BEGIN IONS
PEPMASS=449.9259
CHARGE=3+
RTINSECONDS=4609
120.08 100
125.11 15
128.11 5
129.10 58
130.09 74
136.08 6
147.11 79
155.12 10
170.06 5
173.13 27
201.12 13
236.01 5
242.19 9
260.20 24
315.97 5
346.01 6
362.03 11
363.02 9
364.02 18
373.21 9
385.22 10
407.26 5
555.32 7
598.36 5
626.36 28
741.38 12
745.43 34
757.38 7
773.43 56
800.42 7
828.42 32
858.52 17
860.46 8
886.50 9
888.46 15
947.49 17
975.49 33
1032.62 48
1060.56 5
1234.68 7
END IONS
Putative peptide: LSDLRDVAAFIK (secure)
Modified residues: none; Molecular formula: C61H102N16O18; Calculated monoisotopic mass: 1346.7558 Da; Explained intensity: 53%; Bonds covered: 6 of 11; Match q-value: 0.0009; Protein's organism: Priestia megaterium; Residues the ladder does not order: L4-A9
Ions assigned:
Imm-F	120.08
y1-H2O+	129.10
y1-NH3+	130.09
y1+	147.11
a2+	173.13
b2+	201.12
y2-H2O+	242.19
y2+	260.20
internal DLR	385.22
y3+	407.26
y9+	1032.62
y11+	1234.68

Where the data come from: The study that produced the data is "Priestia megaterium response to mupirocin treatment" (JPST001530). The sample material stems from Priestia megaterium NBRC 15308 = ATCC 14581. Enzymatic digestion was performed using trypsin. Tandem mass spectra were obtained on Q Exactive.